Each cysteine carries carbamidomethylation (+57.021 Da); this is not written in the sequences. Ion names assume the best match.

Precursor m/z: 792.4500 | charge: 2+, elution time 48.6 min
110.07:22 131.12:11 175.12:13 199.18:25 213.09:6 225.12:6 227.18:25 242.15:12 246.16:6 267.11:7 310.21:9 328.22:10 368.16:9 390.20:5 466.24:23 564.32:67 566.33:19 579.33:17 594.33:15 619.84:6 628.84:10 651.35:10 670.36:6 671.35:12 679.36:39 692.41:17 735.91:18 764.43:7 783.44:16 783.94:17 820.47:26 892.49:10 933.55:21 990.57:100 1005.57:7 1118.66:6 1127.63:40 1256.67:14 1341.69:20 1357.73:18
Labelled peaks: 175.12 [y1] | 246.16 [y2] | 466.24 [y4] | 579.33 [y5] | 692.41 [y6] | 820.47 [y7] | 933.55 [y8] | 990.57 [y9] | 1127.63 [y10] | 564.32 [y10++] | 1256.67 [y11] | 628.84 [y11++] | 1357.73 [y12] | 679.36 [y12++] | 735.91 [y13++] | 227.18 [b2] | 328.22 [b3] | 594.33 [b5] | 651.35 [b6] | 764.43 [b7] | 892.49 [b8] | 1005.57 [b9] | 1118.66 [b10] | 619.84 [y11-H2O++] | 670.36 [y12-H2O++] | 310.21 [b3-H2O] | 199.18 [a2] | 566.33 [a5] | 783.44 [precursor-H2O++] | 783.94 [precursor-NH3++] | 242.15 [LQ internal] | 267.11 [EH internal] | 368.16 [TEH internal] | 110.07 [Imm-H]
Sequence: LLTEHGLQLLGYAR
Match probability: 99%
Modified residues: none | Molecular formula: C72H118N20O20 | Monoisotopic mass: 1582.8831 Da | Error: +1.5 ppm | Share of listed intensity explained: 92% | Bonds covered: 12 of 13 | Taxon: Photorhabdus laumondii

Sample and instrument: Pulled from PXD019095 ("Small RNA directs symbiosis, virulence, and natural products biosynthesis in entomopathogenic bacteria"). Origin (species): Photorhabdus laumondii. Enzymatic digestion was performed using trypsin. The instrument was Q Exactive.